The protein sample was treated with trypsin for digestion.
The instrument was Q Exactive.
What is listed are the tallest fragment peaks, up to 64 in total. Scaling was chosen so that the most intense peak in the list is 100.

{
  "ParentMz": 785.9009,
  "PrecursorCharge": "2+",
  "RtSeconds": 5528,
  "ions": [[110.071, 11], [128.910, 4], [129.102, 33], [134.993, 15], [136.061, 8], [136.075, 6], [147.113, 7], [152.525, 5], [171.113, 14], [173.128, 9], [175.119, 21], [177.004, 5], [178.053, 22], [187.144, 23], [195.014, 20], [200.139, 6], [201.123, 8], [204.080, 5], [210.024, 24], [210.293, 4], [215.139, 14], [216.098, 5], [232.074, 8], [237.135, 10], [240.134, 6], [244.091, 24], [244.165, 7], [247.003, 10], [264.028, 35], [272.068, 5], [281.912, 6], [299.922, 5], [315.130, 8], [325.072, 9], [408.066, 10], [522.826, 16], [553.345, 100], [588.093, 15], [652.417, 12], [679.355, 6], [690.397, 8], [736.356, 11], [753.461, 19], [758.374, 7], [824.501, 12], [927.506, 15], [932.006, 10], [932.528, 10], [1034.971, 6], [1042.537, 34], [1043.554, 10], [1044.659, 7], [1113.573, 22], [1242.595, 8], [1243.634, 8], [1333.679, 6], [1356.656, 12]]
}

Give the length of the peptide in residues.
It has 15 residues.

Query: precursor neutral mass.
Evaluating 2 × (m/z − 1.00728) gives 1569.787 Da.

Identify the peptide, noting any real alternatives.
TLNEADCATVPPAIR (prob. 99%)

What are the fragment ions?
175.119: y(1)+
553.345: y(5)+
652.417: y(6)+
753.461: y(7)+
824.501: y(8)+
927.506: y(9)+
1042.537: y(10)+
1113.573: y(11)+
1356.656: y(13)+
215.139: b(2)+
187.144: a(2)+
315.130: int(NEA)

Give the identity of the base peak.
The peak at m/z 553.345 is the ion y(5)+, which here means the last 5 residues (PPAIR), charge 1+.

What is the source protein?
Succinate dehydrogenase [ubiquinone] flavoprotein subunit, mitochondrial (SDHA, P31040, Homo sapiens), residues 648 to 662; the same sequence is also encoded elsewhere (other genes: 1).

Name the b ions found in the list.
b2.

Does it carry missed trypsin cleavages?
None were missed.